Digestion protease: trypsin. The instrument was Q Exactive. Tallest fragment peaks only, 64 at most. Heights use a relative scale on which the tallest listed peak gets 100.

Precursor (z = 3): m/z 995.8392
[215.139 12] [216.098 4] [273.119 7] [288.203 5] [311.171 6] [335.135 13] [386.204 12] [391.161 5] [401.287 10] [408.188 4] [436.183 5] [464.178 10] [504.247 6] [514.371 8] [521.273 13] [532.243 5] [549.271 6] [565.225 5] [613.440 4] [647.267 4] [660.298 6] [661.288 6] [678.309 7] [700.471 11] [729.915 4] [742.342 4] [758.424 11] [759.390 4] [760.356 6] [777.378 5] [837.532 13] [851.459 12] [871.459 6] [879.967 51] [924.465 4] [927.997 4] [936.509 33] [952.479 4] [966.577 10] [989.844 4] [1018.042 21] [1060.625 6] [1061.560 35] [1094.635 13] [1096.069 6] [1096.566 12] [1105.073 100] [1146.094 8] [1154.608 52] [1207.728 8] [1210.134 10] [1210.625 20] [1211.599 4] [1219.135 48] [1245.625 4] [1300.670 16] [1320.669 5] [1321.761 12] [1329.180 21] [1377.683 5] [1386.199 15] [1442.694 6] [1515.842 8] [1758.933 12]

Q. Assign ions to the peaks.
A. 288.203 [y2 +IR], 401.287 [y3 +L], 514.371 [y4 +I], 613.440 [y5 +V], 700.471 [y6 +S], 837.532 [y7 +H], 966.577 [y8 +E], 1094.635 [y9 +Q], 1207.728 [y10 +L], 1321.761 [y11 +N], 729.915 [y12(2+) +H], 1515.842 [y13 +G], 758.424 [y13(2+)], 851.459 [y15(2+) +GE], 1758.933 [y16 +G], 879.967 [y16(2+)], 936.509 [y17(2+) +I], 1018.042 [y18(2+) +Y], 1061.560 [y19(2+) +S], 1105.073 [y20(2+) +S], 1154.608 [y21(2+) +V], 1219.135 [y22(2+) +E], 1300.670 [y23(2+) +Y], 1329.180 [y24(2+) +G], 1386.199 [y25(2+) +N], 924.465 [y25(3+)], 215.139 [b2 +LT], 386.204 [b4 +NG], 549.271 [b5 +Y], 678.309 [b6 +E], 777.378 [b7 +V], 871.459 [y16-NH3(2+)], 927.997 [y17-NH3(2+)], 1096.069 [y20-H2O(2+)], 1096.566 [y20-NH3(2+)], 1146.094 [y21-NH3(2+)], 1210.134 [y22-H2O(2+)], 1210.625 [y22-NH3(2+)], 1320.669 [y24-NH3(2+)], 1377.683 [y25-NH3(2+)], 311.171 [b3-H2O], 532.243 [b5-NH3], 660.298 [b6-H2O], 661.288 [b6-NH3], 760.356 [b7-NH3], 521.273 [a5], 989.844 [precursor-H2O(3+)], 216.098 [int TN], 273.119 [int TNG], 335.135 [int NGY], 436.183 [int TNGY], 464.178 [int NGYE]

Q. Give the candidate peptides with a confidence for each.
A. LTNGYEVSSYIGGEGHNLQEHSVILIR
Probability correct: 99%
Alternatives: none in contention